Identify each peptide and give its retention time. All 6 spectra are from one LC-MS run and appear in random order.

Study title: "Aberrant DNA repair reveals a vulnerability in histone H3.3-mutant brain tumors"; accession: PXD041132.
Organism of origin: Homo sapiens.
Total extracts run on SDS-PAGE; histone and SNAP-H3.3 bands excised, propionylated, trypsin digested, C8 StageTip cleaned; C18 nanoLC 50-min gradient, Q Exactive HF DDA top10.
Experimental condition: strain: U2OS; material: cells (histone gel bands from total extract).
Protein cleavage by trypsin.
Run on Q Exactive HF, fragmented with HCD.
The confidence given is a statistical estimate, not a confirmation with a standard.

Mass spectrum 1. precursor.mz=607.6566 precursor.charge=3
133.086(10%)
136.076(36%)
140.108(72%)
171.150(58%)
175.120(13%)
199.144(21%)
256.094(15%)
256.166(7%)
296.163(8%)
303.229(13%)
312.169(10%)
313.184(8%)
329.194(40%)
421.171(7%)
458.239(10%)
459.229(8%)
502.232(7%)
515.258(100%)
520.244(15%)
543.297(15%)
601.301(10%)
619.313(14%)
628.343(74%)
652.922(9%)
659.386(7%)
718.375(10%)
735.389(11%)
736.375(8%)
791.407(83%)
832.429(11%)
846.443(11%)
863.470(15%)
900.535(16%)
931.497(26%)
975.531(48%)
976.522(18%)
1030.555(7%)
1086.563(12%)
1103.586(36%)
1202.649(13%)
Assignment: VVGSEFVQK(prop)YLGEGPR 0.90
Labelled peaks: 175.120 [y1], 329.194 [y3], 458.239 [y4], 515.258 [y5], 628.343 [y6], 791.407 [y7], 975.531 [y8], 1103.586 [y9], 1202.649 [y10], 199.144 [b2], 256.166 [b3], 619.313 [b6], 718.375 [b7], 846.443 [b8], 1030.555 [b9], 312.169 [y3-NH3], 1086.563 [y9-NH3], 543.297 [y9-H2O++], 601.301 [b6-H2O], 171.150 [a2], 421.171 [internal-GSEF], 136.076 [Imm-Y]
tR = 61.4 min

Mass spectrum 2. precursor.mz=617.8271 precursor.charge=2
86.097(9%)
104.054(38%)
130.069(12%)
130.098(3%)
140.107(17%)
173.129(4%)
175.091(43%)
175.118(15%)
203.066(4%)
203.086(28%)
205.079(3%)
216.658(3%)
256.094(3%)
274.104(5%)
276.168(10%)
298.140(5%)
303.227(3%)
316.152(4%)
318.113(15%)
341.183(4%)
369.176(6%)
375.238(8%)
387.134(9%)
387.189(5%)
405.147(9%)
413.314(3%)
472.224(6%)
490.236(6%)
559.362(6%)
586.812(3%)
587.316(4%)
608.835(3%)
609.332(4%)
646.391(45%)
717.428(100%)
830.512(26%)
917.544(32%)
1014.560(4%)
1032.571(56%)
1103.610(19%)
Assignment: MADSLASK(prop)VTR 0.90
Labelled peaks: 175.118 [y1], 276.168 [y2], 375.238 [y3], 559.362 [y4], 646.391 [y5], 717.428 [y6], 830.512 [y7], 917.544 [y8], 1032.571 [y9], 1103.610 [y10], 203.086 [b2], 318.113 [b3], 405.147 [b4], 1014.560 [y9-H2O], 387.134 [b4-H2O], 175.091 [a2], 203.066 [internal-DS], 256.094 [internal-ADS-H2O], 274.104 [internal-ADS], 298.140 [internal-DSL-H2O], 316.152 [internal-DSL], 387.189 [internal-ADSL], 86.097 [Imm-L/I], 104.054 [Imm-M]
tR = 48.6 min

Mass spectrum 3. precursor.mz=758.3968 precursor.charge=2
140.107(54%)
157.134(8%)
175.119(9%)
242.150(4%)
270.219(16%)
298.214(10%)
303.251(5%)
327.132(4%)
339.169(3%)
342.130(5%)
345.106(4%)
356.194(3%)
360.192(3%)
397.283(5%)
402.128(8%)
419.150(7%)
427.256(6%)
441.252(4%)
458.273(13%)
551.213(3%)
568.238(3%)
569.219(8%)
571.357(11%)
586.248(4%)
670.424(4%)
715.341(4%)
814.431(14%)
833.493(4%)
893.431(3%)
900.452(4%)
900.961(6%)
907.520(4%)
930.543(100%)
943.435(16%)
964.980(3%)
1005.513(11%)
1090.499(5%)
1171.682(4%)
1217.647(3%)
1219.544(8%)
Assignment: DDNGK(prop)PYVLPSVR 0.90
Labelled peaks: 175.119 [y1], 458.273 [y4], 571.357 [y5], 670.424 [y6], 833.493 [y7], 930.543 [y8], 1171.682 [y10], 345.106 [b3], 402.128 [b4], 586.248 [b5], 441.252 [y4-NH3], 568.238 [b5-H2O], 569.219 [b5-NH3], 242.150 [internal-GK(prop)], 356.194 [internal-NGK(prop)], 360.192 [internal-PYV]
tR = 55.5 min

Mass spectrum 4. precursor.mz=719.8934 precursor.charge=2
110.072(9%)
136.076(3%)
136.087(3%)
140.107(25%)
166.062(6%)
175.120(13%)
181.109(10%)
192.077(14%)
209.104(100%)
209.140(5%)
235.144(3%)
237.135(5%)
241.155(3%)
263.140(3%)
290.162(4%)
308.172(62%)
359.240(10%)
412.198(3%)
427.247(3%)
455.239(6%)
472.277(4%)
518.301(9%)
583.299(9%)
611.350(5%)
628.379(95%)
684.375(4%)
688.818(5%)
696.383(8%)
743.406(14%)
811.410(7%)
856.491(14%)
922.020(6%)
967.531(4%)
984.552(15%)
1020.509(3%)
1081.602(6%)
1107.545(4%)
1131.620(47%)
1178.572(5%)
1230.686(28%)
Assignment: AHVFQIDPATK(prop)R 0.90
Labelled peaks: 175.120 [y1], 359.240 [y2], 628.379 [y5], 743.406 [y6], 856.491 [y7], 984.552 [y8], 1131.620 [y9], 1230.686 [y10], 684.375 [y11++], 209.104 [b2], 308.172 [b3], 455.239 [b4], 583.299 [b5], 696.383 [b6], 811.410 [b7], 611.350 [y5-NH3], 967.531 [y8-NH3], 290.162 [b3-H2O], 181.109 [a2], 427.247 [a4], 209.140 [internal-HV-CO], 237.135 [internal-HV], 110.072 [Imm-H]
tR = 48.4 min

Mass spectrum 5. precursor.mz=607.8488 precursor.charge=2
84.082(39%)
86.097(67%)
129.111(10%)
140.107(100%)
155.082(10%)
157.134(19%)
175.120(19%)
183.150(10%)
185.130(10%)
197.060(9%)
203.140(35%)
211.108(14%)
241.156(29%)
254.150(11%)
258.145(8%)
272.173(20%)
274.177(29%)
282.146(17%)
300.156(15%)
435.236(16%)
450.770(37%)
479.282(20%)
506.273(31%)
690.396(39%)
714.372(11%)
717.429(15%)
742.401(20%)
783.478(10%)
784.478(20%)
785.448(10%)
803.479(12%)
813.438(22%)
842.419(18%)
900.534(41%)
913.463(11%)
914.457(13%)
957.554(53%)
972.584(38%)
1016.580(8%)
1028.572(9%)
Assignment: SGLGPIK(prop)AYPR 0.90
Labelled peaks: 175.120 [y1], 272.173 [y2], 435.236 [y3], 506.273 [y4], 690.396 [y5], 803.479 [y6], 900.534 [y7], 450.770 [y7++], 957.554 [y8], 479.282 [y8++], 258.145 [b3], 86.097 [Imm-L/I]
tR = 50.9 min

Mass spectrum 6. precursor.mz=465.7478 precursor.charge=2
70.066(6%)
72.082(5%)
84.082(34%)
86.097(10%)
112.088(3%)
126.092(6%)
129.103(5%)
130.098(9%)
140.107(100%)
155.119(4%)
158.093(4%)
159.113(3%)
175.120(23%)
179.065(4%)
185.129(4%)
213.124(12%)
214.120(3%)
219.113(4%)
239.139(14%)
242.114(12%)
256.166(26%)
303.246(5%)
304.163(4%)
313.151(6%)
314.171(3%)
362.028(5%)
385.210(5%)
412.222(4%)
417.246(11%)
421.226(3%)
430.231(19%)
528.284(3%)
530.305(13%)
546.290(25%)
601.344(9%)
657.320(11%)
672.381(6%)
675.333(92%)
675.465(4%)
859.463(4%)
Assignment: AK(prop)EELER 0.90
Labelled peaks: 175.120 [y1], 304.163 [y2], 417.246 [y3], 546.290 [y4], 675.333 [y5], 859.463 [y6], 430.231 [y6++], 256.166 [b2], 385.210 [b3], 314.171 [b5++], 158.093 [y1-NH3], 528.284 [y4-H2O], 657.320 [y5-H2O], 421.226 [y6-H2O++], 239.139 [b2-NH3], 86.097 [Imm-L/I], 112.088 [Imm-R-NH3]
tR = 34.4 min